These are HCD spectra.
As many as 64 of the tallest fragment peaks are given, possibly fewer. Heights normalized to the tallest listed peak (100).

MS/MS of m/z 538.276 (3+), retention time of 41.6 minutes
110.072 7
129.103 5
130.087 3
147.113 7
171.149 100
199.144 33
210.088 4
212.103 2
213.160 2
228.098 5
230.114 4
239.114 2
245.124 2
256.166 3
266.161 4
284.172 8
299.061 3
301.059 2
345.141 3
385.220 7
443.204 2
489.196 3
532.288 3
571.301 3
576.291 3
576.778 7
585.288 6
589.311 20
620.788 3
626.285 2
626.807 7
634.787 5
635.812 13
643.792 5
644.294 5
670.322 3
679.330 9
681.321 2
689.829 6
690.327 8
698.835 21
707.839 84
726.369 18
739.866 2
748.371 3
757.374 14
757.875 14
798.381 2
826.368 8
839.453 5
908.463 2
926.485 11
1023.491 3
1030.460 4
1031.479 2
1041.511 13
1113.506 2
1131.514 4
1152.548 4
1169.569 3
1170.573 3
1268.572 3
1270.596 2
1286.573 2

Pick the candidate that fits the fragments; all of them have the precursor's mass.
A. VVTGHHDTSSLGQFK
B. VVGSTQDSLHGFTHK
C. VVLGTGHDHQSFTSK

The answer is B, VVGSTQDSLHGFTHK. b and y ions with a match: 4 for A, 17 for B and 5 for C.

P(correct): 0.99
Assigned peaks: a2 171.149 | y13++ 707.839 | b2 199.144 | y13-H2O++ 698.835 | y5 589.311 | y6 726.369 | y14++ iso1 757.875 | y14++ 757.374 | y9 1041.511 | y11++ 635.812 | y8 926.485 | y12++ 679.330 | y2 284.172 | y11-H2O++ 626.807 | imm H 110.072 | y10-NH3++ 576.778 | y3 385.220 | y1 147.113 | y10++ 585.288 | y1-H2O 129.103 | y7 839.453 | y2-H2O 266.161 | internal-TQ 230.114 | y10-NH3 1152.548 | y5-H2O 571.301 | y14-H2O++ 748.371 | y12-H2O++ 670.322 | y4 532.288 | y1-NH3 130.087 | b3 256.166 | y10 iso1 1170.573 | y10 1169.569 | internal-TQD 345.141 | internal-HGFT 443.204 | internal-TH 239.114 | internal-TQ-H2O 212.103